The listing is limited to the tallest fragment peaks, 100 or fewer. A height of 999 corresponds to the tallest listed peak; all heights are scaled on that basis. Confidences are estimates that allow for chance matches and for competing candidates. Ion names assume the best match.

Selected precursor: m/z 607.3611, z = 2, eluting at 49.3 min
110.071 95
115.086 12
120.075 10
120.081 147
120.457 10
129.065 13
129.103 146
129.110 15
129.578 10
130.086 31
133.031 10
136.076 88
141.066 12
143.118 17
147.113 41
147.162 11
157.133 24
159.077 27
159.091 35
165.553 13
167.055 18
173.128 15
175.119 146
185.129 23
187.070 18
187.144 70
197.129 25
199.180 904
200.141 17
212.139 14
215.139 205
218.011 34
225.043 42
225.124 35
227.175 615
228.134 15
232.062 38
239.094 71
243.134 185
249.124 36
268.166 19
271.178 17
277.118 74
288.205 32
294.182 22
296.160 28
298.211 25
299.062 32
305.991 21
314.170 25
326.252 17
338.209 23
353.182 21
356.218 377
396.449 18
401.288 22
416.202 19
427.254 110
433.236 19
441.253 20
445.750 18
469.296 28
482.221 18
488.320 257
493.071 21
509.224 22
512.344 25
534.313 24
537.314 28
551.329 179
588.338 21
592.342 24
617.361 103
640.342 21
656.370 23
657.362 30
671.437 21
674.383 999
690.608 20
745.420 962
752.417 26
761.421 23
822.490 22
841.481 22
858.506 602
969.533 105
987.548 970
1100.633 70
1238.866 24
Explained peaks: 175.12 = y1+, 288.21 = y2+, 401.29 = y3+, 488.32 = y4+, 617.36 = y5+, 674.38 = y6+, 745.42 = y7+, 858.51 = y8+, 987.55 = y9+, 1100.63 = y10+, 227.18 = b2+, 356.22 = b3+, 271.18 = y2-NH3+, 656.37 = y6-H2O+, 657.36 = y6-NH3+, 841.48 = y8-NH3+, 969.53 = y9-H2O+, 338.21 = b3-H2O+, 199.18 = a2+, 129.07 = internal AG, 157.13 = internal LA-CO, 159.08 = internal GQ(deam)-CO, 185.13 = internal LA, 187.07 = internal GQ(deam), 215.14 = internal LE-CO, 225.12 = internal LE-H2O, 243.13 = internal LE, 296.16 = internal ELA-H2O, 314.17 = internal ELA, 427.25 = internal LELA
Rank 1: LLELAGQ(deam)SLLR [secure]
PTMs: deamidation on Q7
Chemical formula: C54H96N14O17
Error: -0.1 ppm
Matched intensity: 78%
Measured neutral mass: 1212.708 Da

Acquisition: Taxonomy: Homo sapiens. Enzyme: trypsin. Fragmentation mode: HCD.